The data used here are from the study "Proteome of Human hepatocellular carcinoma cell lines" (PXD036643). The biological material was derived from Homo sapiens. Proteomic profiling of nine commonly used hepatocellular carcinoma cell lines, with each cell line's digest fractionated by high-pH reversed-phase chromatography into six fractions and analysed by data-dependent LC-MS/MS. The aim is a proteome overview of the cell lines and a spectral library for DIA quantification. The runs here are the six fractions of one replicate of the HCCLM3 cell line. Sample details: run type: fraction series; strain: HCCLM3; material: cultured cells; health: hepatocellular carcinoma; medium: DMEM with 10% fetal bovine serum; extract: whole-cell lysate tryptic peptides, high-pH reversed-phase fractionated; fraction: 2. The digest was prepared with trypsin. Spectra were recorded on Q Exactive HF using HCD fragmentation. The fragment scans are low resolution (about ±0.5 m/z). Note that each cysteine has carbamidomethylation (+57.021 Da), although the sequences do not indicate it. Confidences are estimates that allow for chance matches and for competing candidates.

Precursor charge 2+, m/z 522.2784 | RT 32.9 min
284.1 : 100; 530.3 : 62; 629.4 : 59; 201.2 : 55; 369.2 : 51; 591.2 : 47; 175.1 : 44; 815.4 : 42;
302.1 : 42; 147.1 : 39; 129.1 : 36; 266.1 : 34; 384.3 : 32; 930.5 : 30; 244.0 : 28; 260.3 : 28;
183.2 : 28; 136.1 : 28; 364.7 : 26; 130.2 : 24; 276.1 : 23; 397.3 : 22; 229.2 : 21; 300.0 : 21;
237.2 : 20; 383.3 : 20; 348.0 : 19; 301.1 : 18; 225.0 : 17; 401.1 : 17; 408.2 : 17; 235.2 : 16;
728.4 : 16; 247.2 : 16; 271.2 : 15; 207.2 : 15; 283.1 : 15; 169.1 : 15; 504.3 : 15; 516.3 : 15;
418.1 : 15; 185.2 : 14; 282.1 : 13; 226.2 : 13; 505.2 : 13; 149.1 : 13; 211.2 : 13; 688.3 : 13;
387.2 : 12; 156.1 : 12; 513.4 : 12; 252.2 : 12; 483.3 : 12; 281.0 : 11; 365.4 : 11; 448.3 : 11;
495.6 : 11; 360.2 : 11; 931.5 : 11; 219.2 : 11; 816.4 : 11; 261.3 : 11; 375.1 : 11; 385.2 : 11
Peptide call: EGDIVFVHK
Confidence: 99%
Intensity explained: 29%
Backbone bonds with an ion: 6 of 8
Order taken from the database: E1-D3
Peak identities:
  129.1 y1-18
  147.1 y1
  169.1 b2-18
  266.1 y2-18 or y4(2+)
  284.1 y2
  302.1 b3
  383.3 y3
  387.2 a4
  513.4 precursor-18(2+)
  530.3 y4
  629.4 y5